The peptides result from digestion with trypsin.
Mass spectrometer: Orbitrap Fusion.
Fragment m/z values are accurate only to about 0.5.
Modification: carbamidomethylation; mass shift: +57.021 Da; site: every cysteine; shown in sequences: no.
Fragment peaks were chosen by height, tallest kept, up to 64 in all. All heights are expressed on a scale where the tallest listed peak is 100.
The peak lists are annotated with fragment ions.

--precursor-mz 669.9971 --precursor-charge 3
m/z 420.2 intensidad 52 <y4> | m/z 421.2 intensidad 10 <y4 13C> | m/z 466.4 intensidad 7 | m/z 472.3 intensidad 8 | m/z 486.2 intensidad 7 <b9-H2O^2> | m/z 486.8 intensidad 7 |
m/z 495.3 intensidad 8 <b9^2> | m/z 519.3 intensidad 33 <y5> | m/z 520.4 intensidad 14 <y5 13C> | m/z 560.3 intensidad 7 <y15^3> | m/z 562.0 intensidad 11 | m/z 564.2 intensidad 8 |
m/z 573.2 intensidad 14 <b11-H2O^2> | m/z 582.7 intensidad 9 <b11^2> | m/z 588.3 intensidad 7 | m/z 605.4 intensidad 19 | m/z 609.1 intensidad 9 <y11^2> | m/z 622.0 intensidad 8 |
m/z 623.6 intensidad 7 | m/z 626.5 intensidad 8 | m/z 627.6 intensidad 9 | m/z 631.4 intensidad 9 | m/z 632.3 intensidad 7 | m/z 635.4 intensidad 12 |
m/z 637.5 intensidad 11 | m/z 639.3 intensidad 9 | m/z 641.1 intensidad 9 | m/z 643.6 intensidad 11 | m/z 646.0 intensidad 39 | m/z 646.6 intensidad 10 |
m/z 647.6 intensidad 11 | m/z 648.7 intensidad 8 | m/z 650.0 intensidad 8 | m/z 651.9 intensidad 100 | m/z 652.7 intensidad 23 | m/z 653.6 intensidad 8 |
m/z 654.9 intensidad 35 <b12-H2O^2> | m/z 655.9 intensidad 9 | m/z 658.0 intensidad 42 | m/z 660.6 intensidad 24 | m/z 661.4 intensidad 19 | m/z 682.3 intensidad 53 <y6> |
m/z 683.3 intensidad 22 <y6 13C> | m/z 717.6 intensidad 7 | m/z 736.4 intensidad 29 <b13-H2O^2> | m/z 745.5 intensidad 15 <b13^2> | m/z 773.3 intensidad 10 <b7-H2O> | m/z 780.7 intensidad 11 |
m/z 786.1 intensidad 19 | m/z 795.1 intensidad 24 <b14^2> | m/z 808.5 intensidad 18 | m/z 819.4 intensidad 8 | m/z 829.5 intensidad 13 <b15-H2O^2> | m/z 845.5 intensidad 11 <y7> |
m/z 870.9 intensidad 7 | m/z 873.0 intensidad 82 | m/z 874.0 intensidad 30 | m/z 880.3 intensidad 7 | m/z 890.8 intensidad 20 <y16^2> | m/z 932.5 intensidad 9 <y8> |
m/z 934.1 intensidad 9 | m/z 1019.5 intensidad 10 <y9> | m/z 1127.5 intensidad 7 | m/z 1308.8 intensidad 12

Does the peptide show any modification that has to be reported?
Modifications to report: none.

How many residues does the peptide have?
A total of 18 residues.

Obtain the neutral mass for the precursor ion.
The neutral mass is 2006.969 Da, from (m/z − 1.00728) × 3.

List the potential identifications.
EVTLHPNPTSSYYVSTGR
Conf.: very strong

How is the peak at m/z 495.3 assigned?
m/z 495.3 is identified as b9^2, representing the first 9 residues (EVTLHPNPT), charge 2+.